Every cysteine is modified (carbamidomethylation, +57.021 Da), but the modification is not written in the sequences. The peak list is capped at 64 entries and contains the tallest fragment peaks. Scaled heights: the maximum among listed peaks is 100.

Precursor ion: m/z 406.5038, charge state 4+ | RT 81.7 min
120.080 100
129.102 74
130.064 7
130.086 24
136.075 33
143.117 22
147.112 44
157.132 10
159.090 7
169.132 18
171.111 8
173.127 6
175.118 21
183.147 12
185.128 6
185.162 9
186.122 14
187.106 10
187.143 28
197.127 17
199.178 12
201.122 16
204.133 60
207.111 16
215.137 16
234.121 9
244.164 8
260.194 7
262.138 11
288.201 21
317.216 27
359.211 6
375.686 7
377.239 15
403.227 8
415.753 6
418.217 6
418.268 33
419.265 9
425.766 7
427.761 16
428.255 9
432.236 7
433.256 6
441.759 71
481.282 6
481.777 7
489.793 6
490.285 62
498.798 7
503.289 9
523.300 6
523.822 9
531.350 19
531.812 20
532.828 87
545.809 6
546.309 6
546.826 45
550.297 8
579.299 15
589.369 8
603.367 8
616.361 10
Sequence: ELRRVVEPLITLGK
Chance of being right: 50%
Not ruled out: ELRRVVEPIITLGK, probability 50%
Mass alone cannot separate the I and L versions.
Matched peaks (best match): y1 +K (147.112), y2 +G (204.133), y3 +L (317.216), y4 +T (418.268), y5 +I (531.350), b6^2+ (377.239), b7^2+ +E (441.759), b8^2+ +P (490.285), b9^2+ +L (546.826), b10^2+ +I (603.367), y1-H2O (129.102), y1-NH3 (130.086), y2-H2O (186.122), y2-NH3 (187.106), y4-NH3^2+ (201.122), b8-H2O^2+ (481.282), b8-NH3^2+ (481.777), a2 (215.137)

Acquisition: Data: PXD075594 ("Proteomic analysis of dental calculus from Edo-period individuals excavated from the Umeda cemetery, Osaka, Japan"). Sample conditions: organism: Homo sapiens; material: dental calculus (archaeological). Digestion enzyme: trypsin. Tandem mass spectra were obtained on Q Exactive Plus by means of HCD fragmentation.